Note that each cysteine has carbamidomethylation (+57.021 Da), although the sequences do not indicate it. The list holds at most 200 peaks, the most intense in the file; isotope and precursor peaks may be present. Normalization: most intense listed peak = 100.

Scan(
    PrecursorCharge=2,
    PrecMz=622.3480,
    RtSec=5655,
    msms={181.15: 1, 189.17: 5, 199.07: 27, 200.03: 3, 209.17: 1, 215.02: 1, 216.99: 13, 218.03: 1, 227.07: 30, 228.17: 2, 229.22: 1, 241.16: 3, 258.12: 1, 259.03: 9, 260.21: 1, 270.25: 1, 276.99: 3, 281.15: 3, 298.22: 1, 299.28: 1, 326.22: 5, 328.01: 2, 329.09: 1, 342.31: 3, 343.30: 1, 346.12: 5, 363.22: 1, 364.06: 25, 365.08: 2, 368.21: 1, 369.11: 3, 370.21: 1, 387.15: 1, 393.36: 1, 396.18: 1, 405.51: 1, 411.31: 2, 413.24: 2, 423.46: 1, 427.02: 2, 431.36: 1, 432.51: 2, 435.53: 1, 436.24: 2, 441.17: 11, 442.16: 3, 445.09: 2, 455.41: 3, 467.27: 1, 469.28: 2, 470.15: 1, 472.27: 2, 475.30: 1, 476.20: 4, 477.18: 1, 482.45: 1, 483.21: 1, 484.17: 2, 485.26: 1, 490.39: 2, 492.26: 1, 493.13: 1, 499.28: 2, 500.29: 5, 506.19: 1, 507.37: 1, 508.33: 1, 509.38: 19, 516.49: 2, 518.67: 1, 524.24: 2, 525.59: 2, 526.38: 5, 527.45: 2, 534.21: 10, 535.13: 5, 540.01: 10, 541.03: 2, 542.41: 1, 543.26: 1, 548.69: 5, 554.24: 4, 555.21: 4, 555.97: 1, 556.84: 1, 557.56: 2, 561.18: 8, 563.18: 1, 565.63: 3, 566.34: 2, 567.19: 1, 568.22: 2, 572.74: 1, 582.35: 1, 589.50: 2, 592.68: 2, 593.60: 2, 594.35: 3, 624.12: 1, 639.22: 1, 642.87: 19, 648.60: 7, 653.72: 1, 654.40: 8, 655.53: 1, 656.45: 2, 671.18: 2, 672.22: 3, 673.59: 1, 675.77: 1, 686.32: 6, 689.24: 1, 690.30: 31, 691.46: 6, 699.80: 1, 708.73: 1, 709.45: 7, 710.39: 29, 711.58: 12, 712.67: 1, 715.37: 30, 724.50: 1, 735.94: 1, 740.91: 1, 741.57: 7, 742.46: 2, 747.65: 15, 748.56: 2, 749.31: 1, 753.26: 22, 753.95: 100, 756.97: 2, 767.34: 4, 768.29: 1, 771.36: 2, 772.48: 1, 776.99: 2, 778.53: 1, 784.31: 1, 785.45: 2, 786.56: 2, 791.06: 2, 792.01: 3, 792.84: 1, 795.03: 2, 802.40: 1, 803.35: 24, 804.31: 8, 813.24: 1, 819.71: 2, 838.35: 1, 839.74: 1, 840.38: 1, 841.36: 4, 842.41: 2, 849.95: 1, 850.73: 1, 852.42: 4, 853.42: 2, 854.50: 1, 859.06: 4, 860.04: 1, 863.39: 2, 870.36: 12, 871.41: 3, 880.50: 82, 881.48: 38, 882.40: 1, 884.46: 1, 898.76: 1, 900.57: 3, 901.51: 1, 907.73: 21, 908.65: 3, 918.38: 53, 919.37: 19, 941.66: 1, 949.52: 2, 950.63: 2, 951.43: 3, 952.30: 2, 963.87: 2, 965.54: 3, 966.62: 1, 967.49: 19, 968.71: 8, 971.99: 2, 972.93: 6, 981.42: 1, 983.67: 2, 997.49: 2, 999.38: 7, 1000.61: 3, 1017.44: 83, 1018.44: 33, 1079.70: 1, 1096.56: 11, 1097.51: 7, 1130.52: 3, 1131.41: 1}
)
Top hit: LLVDIRGISEE
Estimated confidence: secure, 99%
Also possible: none
Backbone bonds with an ion: 10 of 10
Order not fixed by the main ion series: none
Ion assignments: 199.07 [a2] | 227.07 [b2] | 259.03 [y2-H2O] | 276.99 [y2] | 326.22 [b3] | 364.06 [y3] | 365.08 [y3 M+1] | 441.17 [b4] | 442.16 [b4 M+1] | 509.38 [y9++] | 534.21 [y5] | 535.13 [y5 M+1] | 554.24 [b5] | 672.22 [y6-H2O] | 690.30 [y6] | 691.46 [y6 M+1] | 710.39 [b6] | 711.58 [b6 M+1] | 767.34 [b7] | 768.29 [b7 M+1] | 803.35 [y7] | 804.31 [y7 M+1] | 880.50 [b8] | 881.48 [b8 M+1] | 918.38 [y8] | 919.37 [y8 M+1] | 949.52 [b9-H2O] | 950.63 [b9-H2O M+1] | 967.49 [b9] | 999.38 [y9-H2O] | 1017.44 [y9] | 1018.44 [y9 M+1] | 1096.56 [b10] | 1097.51 [b10 M+1] | 1130.52 [y10] | 1131.41 [y10 M+1]

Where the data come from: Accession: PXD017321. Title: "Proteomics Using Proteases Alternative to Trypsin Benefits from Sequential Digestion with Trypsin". Material from Schizosaccharomyces pombe OY26 was analysed. The peptide ions were fragmented by CID; the mass spectrometer was LTQ Orbitrap Elite. MS2 resolution: low (0.5 m/z tolerance).